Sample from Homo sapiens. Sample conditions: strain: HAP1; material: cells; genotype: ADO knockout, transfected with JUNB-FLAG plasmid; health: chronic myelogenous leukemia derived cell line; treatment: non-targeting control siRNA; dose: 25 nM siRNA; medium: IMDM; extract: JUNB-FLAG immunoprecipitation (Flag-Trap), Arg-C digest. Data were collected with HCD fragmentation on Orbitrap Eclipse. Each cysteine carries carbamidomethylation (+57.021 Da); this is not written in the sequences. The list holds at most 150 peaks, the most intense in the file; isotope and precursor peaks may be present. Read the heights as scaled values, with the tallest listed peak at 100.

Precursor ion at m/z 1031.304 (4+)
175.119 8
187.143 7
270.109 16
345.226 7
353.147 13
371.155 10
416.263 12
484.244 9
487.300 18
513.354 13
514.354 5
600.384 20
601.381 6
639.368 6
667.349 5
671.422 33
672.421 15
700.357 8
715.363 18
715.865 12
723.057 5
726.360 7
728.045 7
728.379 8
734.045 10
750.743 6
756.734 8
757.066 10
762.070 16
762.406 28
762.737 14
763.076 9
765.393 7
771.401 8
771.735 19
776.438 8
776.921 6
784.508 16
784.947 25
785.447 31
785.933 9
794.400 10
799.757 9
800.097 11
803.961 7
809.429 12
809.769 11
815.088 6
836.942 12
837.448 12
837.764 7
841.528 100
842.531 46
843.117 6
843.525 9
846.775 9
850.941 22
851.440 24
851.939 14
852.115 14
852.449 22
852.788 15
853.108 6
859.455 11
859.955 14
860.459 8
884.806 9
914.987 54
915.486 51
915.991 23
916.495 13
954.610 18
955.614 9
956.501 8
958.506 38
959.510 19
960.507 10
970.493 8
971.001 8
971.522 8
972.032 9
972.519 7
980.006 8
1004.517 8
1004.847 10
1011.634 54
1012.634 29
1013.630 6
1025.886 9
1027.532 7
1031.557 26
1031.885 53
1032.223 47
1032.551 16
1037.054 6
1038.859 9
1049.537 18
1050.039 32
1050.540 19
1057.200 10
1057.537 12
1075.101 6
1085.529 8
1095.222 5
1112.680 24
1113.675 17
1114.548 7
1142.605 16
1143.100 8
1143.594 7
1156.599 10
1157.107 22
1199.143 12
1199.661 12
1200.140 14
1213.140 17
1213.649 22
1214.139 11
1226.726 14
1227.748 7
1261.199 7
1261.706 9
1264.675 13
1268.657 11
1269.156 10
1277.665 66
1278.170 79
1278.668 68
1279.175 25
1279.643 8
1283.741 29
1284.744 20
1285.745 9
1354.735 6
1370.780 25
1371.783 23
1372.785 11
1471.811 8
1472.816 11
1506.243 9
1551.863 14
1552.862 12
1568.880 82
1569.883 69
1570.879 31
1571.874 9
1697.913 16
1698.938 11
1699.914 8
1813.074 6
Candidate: ISLRMIEDAERDGTLKPGDTIIEPTSGNTGIGLALAAAVR
Match probability: 0.99
Mods: none
Formula: C176H301N51O60S
Explained intensity: 66%
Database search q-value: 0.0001
From protein: Cystathionine beta-synthase (CBS, P35520)
Organism: Homo sapiens
Neutral mass: 4121.187 Da
Assignments: 175.119 (y(1)), 345.226 (y(3)), 416.263 (y(4)), 487.300 (y(5)), 600.384 (y(6)), 671.422 (y(7)), 784.508 (y(8)), 841.528 (y(9)), 954.610 (y(10)), 1011.634 (y(11)), 1112.680 (y(12)), 1226.726 (y(13)), 1283.741 (y(14)), 1370.780 (y(15)), 1568.880 (y(17)), 784.947 (y(17)^2), 1697.913 (y(18)), 958.506 (b(8)), 715.363 (b(12)^2), 794.400 (b(14)^2), 850.941 (b(15)^2), 914.987 (b(16)^2), 1049.537 (b(19)^2), 1156.599 (b(21)^2), 771.401 (b(21)^3), 1213.140 (b(22)^2), 1277.665 (b(23)^2), 852.115 (b(23)^3), 1551.863 (y(17)-NH3), 776.438 (y(17)-NH3^2), 1268.657 (b(23)-H2O^2), 270.109 (internal PGD), 371.155 (internal PGDT), 484.244 (internal PGDTI), 672.421 (y(7) isotope), 715.865 (b(12)^2 isotope), 771.735 (b(21)^3 isotope), 785.447 (y(17)^2 isotope), 842.531 (y(9) isotope), 851.440 (b(15)^2 isotope), 851.939 (b(15)^2 2nd isotope), 852.449 (b(23)^3 isotope), 852.788 (b(23)^3 2nd isotope), 915.486 (b(16)^2 isotope), 915.991 (b(16)^2 2nd isotope), 916.495 (b(16)^2 3rd isotope), 955.614 (y(10) isotope), 959.510 (b(8) isotope), 960.507 (b(8) 2nd isotope), 1012.634 (y(11) isotope), 1013.630 (y(11) 2nd isotope), 1050.039 (b(19)^2 isotope), 1050.540 (b(19)^2 2nd isotope), 1113.675 (y(12) isotope), 1157.107 (b(21)^2 isotope), 1213.649 (b(22)^2 isotope), 1269.156 (b(23)-H2O^2 isotope), 1278.170 (b(23)^2 isotope), 1278.668 (b(23)^2 2nd isotope), 1279.175 (b(23)^2 3rd isotope), 1284.744 (y(14) isotope), 1285.745 (y(14) 2nd isotope), 1371.783 (y(15) isotope), 1372.785 (y(15) 2nd isotope), 1552.862 (y(17)-NH3 isotope), 1569.883 (y(17) isotope), 1570.879 (y(17) 2nd isotope), 1571.874 (y(17) 3rd isotope)